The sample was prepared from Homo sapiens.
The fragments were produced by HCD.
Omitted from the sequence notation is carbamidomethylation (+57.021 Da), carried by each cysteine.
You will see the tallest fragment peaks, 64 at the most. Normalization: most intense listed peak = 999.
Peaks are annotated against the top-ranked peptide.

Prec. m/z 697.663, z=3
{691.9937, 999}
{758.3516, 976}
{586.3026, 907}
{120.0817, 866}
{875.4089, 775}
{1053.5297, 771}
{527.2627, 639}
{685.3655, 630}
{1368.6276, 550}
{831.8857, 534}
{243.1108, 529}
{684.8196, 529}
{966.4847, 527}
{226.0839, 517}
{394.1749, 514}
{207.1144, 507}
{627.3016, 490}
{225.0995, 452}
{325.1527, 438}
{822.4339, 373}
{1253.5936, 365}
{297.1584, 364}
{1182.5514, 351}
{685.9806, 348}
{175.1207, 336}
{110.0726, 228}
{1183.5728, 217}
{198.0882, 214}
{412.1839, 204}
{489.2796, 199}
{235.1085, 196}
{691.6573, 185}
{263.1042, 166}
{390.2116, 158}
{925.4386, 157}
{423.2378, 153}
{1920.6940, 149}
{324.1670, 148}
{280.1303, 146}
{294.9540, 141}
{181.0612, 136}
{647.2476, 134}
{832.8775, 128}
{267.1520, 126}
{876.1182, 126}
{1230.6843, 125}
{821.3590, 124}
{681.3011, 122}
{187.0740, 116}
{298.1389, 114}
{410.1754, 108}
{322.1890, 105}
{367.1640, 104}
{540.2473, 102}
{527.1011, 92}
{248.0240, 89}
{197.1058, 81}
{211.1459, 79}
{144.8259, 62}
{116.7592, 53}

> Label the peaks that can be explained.
y1 +R 175.12; y2 +F 322.19; y3 +T 423.24; y4 +Y 586.30; y5 +V 685.37; y6 +H 822.43; y8 +GS 966.48; y9 +S 1053.53; y9++ 527.26; y10 +E 1182.55; y11 +A 1253.59; y11++ 627.30; y12 +D 1368.63; y12++ 684.82; y13++ +F 758.35; y14++ +F 831.89; y15++ +S 875.41; b2 +QN 243.11; b2-H2O 225.10; b2-NH3 226.08; b3-H2O 324.17; b3-NH3 325.15; b4-NH3 412.18; b7-NH3 821.36; parent-H2O+++ 691.66; parent-NH3+++ 691.99; internal DA 187.07; internal SF-CO 207.11; internal SF 235.11; internal FD 263.10; internal FFD 410.18; immonium H 110.07; immonium F 120.08

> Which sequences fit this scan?
QNVSFFDAESGSHVYTFR
Conf.: confident, 99%